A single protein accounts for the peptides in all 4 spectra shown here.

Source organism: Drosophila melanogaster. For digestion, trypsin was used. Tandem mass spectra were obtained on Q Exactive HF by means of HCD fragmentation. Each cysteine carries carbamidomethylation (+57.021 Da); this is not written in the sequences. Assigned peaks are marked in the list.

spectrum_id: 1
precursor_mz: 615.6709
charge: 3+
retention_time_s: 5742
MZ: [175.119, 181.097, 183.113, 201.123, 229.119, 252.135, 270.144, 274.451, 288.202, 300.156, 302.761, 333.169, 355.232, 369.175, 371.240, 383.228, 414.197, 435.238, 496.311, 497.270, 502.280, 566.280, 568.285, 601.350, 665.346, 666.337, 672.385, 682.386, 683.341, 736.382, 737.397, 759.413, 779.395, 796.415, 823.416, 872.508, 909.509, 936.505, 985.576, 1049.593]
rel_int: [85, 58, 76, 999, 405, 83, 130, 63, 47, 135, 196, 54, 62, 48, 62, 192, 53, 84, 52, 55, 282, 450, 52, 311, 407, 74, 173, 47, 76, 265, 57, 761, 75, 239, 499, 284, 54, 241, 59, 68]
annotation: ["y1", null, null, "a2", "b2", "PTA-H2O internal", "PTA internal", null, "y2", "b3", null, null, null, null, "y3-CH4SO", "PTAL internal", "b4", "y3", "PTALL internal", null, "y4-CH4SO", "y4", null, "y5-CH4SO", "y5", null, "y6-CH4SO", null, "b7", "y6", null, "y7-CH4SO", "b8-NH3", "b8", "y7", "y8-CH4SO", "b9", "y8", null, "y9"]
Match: DLANPTALLLSAVMM[+15.9949]LR
Chance of being right: 0.95
Lower-ranked matches: DLANPTALLLSAVM[+15.9949]MLR (0.05)

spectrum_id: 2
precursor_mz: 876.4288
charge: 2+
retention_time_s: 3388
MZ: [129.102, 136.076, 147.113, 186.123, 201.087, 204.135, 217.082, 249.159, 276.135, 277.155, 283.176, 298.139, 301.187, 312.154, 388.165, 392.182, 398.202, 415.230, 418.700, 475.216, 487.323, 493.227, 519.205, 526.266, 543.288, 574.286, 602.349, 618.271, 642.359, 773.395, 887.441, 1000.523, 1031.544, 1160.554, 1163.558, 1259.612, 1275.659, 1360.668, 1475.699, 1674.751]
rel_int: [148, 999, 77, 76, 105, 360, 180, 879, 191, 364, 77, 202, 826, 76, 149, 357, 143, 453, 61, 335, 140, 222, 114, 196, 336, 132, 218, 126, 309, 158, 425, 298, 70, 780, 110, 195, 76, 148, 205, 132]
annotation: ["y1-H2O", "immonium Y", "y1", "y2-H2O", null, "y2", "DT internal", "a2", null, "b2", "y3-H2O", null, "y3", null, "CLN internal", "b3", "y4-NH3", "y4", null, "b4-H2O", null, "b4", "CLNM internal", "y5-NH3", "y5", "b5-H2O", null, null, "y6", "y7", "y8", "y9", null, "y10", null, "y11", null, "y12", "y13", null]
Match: YLDTVCLNMVQNPGK
Chance of being right: 0.99
Lower-ranked matches: -

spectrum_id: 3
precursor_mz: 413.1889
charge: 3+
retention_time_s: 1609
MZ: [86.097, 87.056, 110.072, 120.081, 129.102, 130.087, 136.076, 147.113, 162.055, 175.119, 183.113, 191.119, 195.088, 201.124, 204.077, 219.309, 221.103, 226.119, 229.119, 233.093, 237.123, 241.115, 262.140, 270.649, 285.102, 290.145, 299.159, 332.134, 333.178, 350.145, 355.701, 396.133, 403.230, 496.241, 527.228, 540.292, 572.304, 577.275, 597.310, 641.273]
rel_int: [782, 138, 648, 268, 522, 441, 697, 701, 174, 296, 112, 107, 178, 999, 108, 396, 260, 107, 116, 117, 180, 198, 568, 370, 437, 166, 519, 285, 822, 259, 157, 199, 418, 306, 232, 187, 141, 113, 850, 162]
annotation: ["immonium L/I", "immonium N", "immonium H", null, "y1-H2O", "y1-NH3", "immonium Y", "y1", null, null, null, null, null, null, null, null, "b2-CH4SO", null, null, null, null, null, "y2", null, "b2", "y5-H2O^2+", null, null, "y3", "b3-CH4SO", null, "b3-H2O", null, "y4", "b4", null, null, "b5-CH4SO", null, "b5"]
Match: HM[+15.9949]ELNTYADK
Chance of being right: 0.99
Lower-ranked matches: -

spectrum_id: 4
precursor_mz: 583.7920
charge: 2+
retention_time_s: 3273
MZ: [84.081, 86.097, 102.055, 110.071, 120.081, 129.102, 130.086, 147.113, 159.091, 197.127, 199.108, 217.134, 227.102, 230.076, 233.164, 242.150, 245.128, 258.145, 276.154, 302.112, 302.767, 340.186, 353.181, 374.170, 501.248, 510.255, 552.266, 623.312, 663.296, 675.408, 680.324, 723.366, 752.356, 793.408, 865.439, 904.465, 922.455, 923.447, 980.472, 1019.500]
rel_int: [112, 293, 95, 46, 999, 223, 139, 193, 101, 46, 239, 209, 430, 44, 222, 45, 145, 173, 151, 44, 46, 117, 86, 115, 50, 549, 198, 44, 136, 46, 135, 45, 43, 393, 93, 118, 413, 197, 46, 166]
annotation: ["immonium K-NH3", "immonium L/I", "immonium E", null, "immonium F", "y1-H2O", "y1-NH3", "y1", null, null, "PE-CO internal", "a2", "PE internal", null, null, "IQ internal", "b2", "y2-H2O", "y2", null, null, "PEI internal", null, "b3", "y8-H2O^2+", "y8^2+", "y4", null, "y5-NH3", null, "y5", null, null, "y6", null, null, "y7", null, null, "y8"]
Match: FPEIQFEEK
Chance of being right: 0.99
Lower-ranked matches: -

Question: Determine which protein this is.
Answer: Probable isocitrate dehydrogenase [NAD] subunit alpha, mitochondrial (Idh3a, Q9VWH4).

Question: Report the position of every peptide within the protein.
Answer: FPEIQFEEK (238-246), YLDTVCLNMVQNPGK (247-261), DLANPTALLLSAVMMLR (315-331), HMELNTYADK (332-341).

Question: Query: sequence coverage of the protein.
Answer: 51 of the 377 residues, or 14%.